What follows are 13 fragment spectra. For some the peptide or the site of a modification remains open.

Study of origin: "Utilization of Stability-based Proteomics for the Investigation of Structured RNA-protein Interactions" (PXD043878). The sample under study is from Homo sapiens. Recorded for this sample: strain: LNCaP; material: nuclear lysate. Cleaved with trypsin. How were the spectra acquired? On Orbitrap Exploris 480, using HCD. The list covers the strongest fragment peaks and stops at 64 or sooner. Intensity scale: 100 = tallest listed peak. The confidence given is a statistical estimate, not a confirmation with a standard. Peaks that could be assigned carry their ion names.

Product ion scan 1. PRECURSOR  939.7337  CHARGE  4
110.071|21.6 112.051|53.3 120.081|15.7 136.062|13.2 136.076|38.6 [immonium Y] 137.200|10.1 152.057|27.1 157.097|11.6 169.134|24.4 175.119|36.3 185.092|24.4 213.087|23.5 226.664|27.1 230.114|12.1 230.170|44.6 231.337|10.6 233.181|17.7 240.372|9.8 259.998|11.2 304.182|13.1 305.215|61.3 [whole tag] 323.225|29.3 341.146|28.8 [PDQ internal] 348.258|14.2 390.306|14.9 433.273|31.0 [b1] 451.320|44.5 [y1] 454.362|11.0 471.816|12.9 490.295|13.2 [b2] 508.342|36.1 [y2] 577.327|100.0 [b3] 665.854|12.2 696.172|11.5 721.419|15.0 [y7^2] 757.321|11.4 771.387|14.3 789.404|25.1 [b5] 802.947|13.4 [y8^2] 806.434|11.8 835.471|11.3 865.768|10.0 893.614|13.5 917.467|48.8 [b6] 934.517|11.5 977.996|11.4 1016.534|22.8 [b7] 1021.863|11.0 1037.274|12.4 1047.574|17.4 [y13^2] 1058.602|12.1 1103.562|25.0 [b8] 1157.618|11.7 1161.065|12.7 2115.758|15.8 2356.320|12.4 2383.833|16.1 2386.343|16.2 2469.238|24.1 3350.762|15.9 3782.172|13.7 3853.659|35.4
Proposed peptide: (+304.21)-QGSPDQVSPVSEM(+15.99)TSTSLYQ(+0.98)DK(+304.21)QEGK(+304.21) (confidence 55%); or (+304.21)-QGSPDQVSPVSEM(+15.99)TSTSLYQDK(+304.21)Q(+0.98)EGK(+304.21) (confidence 25%); or (+304.21)-QGSPDQVSPVSEM(+15.99)TSTSLYQDK(+304.21)QEGK(+304.21) with an M+1 precursor (confidence 5%)
Species: Homo sapiens; Neutral mass: 3754.906 Da

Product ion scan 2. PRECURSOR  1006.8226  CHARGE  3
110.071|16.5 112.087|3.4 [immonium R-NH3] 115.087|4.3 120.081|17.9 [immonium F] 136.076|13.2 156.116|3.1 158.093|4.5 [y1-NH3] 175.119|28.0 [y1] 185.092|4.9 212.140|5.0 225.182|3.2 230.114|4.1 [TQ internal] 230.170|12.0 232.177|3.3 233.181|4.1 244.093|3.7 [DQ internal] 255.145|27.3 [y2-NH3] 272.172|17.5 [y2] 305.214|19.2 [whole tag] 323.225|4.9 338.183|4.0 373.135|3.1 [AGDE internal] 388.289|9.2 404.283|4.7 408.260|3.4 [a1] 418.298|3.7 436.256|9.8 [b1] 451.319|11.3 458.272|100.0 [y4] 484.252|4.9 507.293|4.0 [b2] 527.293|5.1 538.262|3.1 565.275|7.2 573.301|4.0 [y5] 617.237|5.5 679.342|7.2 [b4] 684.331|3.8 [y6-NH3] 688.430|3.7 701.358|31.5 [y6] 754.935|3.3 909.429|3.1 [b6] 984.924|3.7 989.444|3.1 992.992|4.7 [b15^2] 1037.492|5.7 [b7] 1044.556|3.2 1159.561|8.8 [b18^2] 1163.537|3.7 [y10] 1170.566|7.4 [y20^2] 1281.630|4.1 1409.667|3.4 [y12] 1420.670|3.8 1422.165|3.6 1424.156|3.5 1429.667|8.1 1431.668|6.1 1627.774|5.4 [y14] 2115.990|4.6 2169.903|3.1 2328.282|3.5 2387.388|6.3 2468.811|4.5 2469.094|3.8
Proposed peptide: (+304.21)-MAGDETQPTRFAFVEFADQN(+0.98)SVPR (confidence 98%)
Mods: a TMTpro tag on the N-terminus and deamidation on N20; Theoretical neutral mass: 3017.4514 Da; Cleavages seen: 14 of 23; Species: Homo sapiens; Neutral mass: 3017.446 Da; Residues the ladder does not order: G3-D4, E5-T6, P8-R10, F11-A12, F13-V14, F16-D18, S21-V22

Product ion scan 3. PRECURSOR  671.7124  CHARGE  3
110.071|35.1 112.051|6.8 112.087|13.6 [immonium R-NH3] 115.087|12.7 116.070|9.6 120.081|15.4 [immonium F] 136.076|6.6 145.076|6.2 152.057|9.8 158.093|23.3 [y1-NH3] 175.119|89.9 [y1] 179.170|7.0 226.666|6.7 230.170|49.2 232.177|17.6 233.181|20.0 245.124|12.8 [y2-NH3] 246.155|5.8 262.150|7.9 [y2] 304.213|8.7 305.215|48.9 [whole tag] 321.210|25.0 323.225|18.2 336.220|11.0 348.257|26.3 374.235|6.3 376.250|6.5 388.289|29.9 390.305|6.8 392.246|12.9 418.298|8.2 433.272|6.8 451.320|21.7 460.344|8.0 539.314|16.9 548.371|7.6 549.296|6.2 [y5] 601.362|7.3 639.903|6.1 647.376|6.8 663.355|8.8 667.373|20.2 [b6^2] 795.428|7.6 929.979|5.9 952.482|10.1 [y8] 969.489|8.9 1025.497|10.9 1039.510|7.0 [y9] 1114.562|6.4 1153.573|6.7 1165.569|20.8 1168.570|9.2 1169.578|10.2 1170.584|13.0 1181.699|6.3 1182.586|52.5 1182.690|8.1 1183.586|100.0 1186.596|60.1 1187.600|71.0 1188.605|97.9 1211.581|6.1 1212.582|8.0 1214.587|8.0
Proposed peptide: (+304.21)-M(+15.99)SK(+304.21)SFQQSSLSR with an M+3 precursor (confidence 90%)
Mods: a TMTpro tag on the N-terminus, oxidation on M1 and a TMTpro tag on K3; Theoretical neutral mass: 2009.0861 Da; Cleavages seen: 6 of 11; Species: Homo sapiens; Neutral mass: 2012.115 Da (M+3 peak); Residues the ladder does not order: M1-K3, F5-Q6, S8-L10

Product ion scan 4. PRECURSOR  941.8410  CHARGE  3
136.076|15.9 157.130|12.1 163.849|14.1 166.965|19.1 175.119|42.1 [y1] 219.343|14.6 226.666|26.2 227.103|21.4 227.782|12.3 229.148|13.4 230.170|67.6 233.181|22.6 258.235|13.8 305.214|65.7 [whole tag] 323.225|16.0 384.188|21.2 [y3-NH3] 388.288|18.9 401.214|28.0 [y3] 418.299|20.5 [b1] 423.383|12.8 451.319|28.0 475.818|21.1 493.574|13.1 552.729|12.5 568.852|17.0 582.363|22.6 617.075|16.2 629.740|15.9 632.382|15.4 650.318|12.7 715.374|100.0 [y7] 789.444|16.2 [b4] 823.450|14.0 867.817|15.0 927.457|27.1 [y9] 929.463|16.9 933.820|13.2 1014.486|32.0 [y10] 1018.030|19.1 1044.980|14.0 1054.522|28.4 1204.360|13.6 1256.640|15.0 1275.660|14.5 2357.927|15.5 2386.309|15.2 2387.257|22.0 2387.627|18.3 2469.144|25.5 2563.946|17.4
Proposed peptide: (+304.21)-IQQDSGCK(+304.21)VQISPDSGGLPER with an M+1 precursor (confidence 85%); or (+304.21)-IQQDSGCK(+304.21)VQ(+0.98)ISPDSGGLPER (confidence 5%)
Mods: a TMTpro tag on the N-terminus and a TMTpro tag on K8; Theoretical neutral mass: 2821.4889 Da; Cleavages seen: 7 of 20; Species: Homo sapiens; Neutral mass: 2822.501 Da (M+1 peak); Residues the ladder does not order: Q2-D4, S5-I11, P13-D14, S15-L18, P19-E20

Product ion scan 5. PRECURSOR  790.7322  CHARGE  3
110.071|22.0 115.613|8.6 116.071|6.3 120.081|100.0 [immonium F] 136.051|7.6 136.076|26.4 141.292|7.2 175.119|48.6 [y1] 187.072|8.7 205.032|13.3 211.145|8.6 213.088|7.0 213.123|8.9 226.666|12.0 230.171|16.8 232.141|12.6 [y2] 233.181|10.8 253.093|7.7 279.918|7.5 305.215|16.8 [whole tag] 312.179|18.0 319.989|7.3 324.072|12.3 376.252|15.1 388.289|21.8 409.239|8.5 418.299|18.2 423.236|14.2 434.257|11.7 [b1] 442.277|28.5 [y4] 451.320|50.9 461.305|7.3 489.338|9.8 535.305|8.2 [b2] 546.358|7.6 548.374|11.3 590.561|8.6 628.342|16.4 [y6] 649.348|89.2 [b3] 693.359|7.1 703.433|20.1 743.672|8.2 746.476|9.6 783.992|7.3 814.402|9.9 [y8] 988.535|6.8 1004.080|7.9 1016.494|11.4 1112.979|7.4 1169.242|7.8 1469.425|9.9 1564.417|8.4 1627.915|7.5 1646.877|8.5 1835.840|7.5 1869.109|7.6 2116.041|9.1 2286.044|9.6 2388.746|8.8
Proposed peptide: (+304.21)-ETNPVVFFDVCADGEPLGR with an M+1 precursor (confidence 99%)
Mods: a TMTpro tag on the N-terminus; Theoretical neutral mass: 2368.1694 Da; Cleavages seen: 8 of 18; Species: Homo sapiens; Neutral mass: 2369.175 Da (M+1 peak); Residues the ladder does not order: P4-C11, A12-D13, G14-E15, P16-L17

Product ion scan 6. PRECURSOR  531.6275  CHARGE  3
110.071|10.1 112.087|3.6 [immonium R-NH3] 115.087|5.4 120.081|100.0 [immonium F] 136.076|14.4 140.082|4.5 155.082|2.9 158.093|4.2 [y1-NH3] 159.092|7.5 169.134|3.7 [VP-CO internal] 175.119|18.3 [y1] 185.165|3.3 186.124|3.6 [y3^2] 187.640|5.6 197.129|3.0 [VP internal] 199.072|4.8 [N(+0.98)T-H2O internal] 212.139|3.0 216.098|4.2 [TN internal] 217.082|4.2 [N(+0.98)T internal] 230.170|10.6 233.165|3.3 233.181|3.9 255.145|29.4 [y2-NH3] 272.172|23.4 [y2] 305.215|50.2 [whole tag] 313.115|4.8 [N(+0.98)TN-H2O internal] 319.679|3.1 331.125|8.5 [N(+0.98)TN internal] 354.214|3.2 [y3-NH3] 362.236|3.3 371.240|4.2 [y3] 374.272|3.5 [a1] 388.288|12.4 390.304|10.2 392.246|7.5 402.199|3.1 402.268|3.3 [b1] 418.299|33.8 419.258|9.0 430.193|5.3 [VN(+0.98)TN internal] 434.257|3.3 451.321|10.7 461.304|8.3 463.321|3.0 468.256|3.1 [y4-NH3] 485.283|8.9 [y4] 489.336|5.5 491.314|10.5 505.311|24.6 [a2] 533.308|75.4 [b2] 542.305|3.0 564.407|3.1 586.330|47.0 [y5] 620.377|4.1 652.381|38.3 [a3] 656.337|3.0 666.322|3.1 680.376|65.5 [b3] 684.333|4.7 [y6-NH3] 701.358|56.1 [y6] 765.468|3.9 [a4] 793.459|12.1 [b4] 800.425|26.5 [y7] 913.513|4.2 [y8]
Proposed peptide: (+304.21)-PMFIVN(+0.98)TNVPR (confidence 99%)
Mods: a TMTpro tag on the N-terminus and deamidation on N6; Theoretical neutral mass: 1591.8717 Da; Cleavages seen: 10 of 10; Species: Homo sapiens; Neutral mass: 1591.861 Da; Residues the ladder does not order: none

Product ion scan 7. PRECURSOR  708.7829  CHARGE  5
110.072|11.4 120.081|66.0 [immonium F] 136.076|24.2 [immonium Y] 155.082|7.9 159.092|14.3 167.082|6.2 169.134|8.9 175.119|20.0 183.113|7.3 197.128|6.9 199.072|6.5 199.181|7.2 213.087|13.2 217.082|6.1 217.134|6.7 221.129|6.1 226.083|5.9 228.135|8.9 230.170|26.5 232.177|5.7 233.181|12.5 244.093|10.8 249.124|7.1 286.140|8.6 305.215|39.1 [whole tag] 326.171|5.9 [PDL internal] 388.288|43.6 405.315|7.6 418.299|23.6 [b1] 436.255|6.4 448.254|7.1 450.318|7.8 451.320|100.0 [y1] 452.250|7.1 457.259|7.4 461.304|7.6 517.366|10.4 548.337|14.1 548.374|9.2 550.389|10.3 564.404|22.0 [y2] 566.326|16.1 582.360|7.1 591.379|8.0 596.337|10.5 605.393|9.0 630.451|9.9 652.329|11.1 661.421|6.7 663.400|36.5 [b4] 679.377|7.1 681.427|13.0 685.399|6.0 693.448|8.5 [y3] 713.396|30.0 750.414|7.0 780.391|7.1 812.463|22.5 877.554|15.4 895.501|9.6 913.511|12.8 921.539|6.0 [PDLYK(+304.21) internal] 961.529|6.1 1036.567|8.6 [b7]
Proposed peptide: (+304.21)-ITSGPFEPDLYK(+304.21)SEMEVQDAELK(+304.21) with an M+1 precursor (confidence 90%)
Mods: a TMTpro tag on the N-terminus, a TMTpro tag on K12 and a TMTpro tag on K23; Theoretical neutral mass: 3537.8734 Da; Cleavages seen: 6 of 22; Species: Homo sapiens; Neutral mass: 3538.878 Da (M+1 peak); Residues the ladder does not order: T2-G4, P5-E7, P8-A20

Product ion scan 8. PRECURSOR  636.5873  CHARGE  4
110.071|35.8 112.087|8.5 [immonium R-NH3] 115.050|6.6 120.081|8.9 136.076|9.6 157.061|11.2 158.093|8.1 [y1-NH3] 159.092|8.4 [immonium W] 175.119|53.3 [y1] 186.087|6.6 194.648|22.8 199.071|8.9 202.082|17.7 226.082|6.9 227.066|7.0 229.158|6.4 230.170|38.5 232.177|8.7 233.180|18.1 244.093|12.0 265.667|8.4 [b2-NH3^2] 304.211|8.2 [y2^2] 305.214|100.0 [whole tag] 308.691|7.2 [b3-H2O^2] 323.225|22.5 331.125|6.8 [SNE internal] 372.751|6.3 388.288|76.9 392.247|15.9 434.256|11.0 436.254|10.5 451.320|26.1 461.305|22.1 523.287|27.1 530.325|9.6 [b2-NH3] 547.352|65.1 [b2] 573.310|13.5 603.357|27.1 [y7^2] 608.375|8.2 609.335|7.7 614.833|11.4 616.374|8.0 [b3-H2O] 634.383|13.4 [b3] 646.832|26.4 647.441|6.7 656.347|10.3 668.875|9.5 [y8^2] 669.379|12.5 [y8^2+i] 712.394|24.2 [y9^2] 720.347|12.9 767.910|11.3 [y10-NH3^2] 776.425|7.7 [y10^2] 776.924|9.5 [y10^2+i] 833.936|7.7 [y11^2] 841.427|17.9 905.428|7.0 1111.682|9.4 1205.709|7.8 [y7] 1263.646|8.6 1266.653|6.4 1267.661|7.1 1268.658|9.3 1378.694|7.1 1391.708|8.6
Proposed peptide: NK(+304.21)SNEDQSMGNWQIK(+304.21)R (confidence 99%)
Mods: a TMTpro tag on K2 and a TMTpro tag on K15; Theoretical neutral mass: 2542.3207 Da; Cleavages seen: 9 of 15; Species: Homo sapiens; Neutral mass: 2542.320 Da; Residues the ladder does not order: N1-K2, N4-E5, G10-I14

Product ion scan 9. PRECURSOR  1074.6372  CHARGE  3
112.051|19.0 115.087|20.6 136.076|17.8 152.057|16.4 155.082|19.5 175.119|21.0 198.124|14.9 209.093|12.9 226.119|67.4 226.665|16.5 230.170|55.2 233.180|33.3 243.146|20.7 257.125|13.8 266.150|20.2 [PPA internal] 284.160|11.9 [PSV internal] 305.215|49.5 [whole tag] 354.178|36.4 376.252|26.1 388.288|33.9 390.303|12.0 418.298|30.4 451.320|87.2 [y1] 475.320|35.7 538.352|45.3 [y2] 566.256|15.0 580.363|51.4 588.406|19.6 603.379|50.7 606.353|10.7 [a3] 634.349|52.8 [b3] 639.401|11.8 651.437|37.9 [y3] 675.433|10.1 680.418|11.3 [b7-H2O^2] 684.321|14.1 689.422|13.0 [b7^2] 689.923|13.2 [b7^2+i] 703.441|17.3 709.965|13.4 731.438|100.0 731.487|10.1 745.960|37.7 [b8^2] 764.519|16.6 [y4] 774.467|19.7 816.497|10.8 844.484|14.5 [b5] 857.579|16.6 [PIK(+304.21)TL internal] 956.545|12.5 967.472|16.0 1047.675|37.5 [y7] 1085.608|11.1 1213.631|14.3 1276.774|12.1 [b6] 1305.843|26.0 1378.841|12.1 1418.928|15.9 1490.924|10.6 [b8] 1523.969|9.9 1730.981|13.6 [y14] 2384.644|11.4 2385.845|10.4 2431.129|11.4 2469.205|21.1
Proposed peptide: (+304.21)-NSQPIK(+304.21)TLPPATSTEPSVILSK(+304.21) with an M+1 precursor (confidence 90%)
Mods: a TMTpro tag on the N-terminus, a TMTpro tag on K6 and a TMTpro tag on K22; Theoretical neutral mass: 3219.8900 Da; Cleavages seen: 10 of 21; Species: Homo sapiens; Neutral mass: 3220.890 Da (M+1 peak); Residues the ladder does not order: N1-Q3, P4-I5, P9-E15, P16-V18

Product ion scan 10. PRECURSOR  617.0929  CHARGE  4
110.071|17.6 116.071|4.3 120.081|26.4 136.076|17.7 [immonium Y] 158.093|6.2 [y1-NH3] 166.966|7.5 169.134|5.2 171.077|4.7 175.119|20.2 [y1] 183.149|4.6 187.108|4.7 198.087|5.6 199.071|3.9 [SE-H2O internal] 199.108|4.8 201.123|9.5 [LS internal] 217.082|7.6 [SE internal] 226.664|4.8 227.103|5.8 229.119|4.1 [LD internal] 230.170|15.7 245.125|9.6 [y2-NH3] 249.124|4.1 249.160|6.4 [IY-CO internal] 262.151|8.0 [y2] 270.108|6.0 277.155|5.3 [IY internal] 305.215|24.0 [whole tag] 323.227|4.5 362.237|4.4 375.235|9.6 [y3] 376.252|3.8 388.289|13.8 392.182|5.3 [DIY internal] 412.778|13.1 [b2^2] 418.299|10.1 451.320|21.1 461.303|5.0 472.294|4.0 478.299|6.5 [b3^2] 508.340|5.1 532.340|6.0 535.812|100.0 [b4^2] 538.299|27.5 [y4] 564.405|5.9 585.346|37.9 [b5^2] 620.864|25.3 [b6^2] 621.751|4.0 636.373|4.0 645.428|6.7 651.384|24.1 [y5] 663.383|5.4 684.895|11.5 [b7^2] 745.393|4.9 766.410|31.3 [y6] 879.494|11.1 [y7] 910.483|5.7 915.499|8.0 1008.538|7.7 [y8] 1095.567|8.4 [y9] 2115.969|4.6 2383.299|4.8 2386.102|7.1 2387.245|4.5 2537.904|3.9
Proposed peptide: (+304.21)-SK(+304.21)MDVAQSELDIYLSR with an M+2 precursor (confidence 99%)
Mods: a TMTpro tag on the N-terminus and a TMTpro tag on K2; Theoretical neutral mass: 2462.3336 Da; Cleavages seen: 14 of 15; Species: Homo sapiens; Neutral mass: 2464.342 Da (M+2 peak); Residues the ladder does not order: S1-K2

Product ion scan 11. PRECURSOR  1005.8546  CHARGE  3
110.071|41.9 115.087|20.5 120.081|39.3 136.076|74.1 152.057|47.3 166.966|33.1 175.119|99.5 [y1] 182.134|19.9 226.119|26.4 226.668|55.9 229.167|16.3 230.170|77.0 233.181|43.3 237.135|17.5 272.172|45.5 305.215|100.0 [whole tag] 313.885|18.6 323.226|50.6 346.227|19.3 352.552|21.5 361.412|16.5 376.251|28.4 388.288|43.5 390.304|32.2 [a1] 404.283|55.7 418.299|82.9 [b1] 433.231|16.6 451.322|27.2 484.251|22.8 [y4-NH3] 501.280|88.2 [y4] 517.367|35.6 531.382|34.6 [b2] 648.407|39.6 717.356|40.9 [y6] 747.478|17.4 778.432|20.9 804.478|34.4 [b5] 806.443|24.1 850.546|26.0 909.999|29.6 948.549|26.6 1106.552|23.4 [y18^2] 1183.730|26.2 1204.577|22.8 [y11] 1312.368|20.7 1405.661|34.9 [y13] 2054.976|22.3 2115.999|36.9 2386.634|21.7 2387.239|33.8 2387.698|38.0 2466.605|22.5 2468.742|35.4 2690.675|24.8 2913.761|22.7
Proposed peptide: (+304.21)-IISAN(+0.98)GCK(+304.21)VDNSSLTGESEPQTR (confidence 90%)
Mods: a TMTpro tag on the N-terminus, deamidation on N5 and a TMTpro tag on K8; Theoretical neutral mass: 3014.5476 Da; Cleavages seen: 8 of 22; Species: Homo sapiens; Neutral mass: 3014.542 Da; Residues the ladder does not order: S3-N5, G6-D10, N11-S12, S13-E17, S18-E19, P20-T22

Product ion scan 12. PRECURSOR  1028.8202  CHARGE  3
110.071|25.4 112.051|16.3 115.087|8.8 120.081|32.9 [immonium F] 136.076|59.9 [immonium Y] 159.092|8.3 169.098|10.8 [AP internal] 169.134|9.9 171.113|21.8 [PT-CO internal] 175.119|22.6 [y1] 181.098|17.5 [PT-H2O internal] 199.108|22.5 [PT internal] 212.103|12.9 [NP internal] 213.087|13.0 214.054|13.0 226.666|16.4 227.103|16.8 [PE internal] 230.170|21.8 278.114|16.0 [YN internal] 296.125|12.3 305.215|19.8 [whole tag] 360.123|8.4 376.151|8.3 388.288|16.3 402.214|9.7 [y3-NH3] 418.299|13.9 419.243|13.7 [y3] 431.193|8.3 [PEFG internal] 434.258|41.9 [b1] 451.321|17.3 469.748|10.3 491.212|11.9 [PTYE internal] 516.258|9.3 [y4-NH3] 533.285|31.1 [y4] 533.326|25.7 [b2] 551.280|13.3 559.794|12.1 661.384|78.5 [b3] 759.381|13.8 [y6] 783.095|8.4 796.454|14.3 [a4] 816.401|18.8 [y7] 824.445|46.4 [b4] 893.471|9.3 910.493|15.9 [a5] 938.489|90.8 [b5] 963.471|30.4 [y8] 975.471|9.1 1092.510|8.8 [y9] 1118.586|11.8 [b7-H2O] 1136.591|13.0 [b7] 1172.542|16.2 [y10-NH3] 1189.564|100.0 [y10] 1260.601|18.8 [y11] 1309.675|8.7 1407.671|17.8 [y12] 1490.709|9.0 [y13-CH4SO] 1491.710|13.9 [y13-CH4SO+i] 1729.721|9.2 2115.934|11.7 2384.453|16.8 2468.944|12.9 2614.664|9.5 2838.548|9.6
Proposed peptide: (+304.21)-EVQYNPTYETM(+15.99)FAPEFGPENPFR with an M+1 precursor (confidence 99%)
Mods: a TMTpro tag on the N-terminus and oxidation on M11; Theoretical neutral mass: 3082.4343 Da; Cleavages seen: 16 of 22; Species: Homo sapiens; Neutral mass: 3083.439 Da (M+1 peak); Residues the ladder does not order: P6-T7, Y8-M11, P18-E19, P21-F22

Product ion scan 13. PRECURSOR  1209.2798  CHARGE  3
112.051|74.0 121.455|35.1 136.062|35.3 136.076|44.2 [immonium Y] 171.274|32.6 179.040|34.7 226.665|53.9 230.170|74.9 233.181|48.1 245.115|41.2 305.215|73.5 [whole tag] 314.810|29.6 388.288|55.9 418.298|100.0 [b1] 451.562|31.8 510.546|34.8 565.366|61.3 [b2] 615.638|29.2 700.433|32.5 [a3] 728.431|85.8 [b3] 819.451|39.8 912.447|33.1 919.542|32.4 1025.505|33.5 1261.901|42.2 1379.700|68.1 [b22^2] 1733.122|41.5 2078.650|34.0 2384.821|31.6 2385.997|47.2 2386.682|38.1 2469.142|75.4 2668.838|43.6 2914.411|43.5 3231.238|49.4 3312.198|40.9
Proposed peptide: (+304.21)-IFYPEIEEVQALDDTERGSGGFGSTGK(+304.21)N(+0.98) (confidence 45%); or (+304.21)-IFYPEIEEVQALDDTERGSGGFGSTGK(+304.21)N with an M+1 precursor (confidence 5%)
Neutral mass: 3624.818 Da